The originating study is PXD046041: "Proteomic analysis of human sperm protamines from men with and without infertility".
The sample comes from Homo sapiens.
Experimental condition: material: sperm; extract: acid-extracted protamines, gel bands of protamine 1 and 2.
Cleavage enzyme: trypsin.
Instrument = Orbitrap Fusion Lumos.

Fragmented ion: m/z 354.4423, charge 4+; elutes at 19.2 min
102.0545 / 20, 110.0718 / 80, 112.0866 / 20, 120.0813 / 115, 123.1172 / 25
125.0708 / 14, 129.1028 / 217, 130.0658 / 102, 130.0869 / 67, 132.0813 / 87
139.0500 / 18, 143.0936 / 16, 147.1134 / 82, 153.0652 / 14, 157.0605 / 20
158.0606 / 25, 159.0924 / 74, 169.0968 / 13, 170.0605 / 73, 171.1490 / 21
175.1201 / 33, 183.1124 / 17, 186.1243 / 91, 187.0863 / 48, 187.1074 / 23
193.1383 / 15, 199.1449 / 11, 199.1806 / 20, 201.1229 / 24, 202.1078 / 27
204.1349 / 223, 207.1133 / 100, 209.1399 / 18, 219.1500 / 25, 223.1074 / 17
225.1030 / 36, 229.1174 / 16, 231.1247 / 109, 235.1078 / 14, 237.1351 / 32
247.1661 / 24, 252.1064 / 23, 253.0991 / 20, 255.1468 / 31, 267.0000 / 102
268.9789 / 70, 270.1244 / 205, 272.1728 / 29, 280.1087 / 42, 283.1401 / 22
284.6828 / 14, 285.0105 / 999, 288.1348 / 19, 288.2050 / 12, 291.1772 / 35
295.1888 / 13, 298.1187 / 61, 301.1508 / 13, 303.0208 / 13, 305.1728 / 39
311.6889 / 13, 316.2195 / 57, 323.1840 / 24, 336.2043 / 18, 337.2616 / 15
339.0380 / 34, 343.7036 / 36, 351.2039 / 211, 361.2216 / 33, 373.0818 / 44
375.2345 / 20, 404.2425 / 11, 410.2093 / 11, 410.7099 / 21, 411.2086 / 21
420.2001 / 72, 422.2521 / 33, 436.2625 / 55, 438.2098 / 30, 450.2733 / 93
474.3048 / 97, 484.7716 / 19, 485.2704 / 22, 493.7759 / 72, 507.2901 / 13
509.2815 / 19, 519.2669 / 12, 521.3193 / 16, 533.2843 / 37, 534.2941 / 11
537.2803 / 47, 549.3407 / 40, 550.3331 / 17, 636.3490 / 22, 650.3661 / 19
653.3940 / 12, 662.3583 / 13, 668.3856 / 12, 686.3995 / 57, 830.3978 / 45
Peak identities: y1 +K (147.1134), y2 +G (204.1349), y3 +F (351.2039), y4 +V (450.2733), y5 +V (549.3407), y6 +H (686.3995), y6^2 (343.7036), y7^3 +K (272.1728), y8^2 +G (436.2625), y8^3 (291.1772), y9^2 +D (493.7759), y1-18 (129.1028), y1-17 (130.0869), y2-18 (186.1243), y2-17 (187.1074), y9-18^2 (484.7716), b2-18 (298.1187), b3-18 (411.2086), a1 (102.0545), a2 (288.1348), internal-DGK (301.1508), internal-GKH (323.1840), internal-HVV (336.2043), internal-GKHV (422.2521), internal-DGKH (438.2098), imm H (110.0718), imm F (120.0813), imm W (159.0924), y9-18^2 M+1 (485.2704)
Best hit: EWLDGKHVVFGK [confident, 99%]
Mods: none; Chemical formula: C67H99N17O17; Calculated mass: 1413.7405 Da; Intensity explained: 36%; Cleavages seen: 9 of 11; Observed mass: 1413.740 Da; Termini: one end was not made by the enzyme; Order taken from the database: E1-L3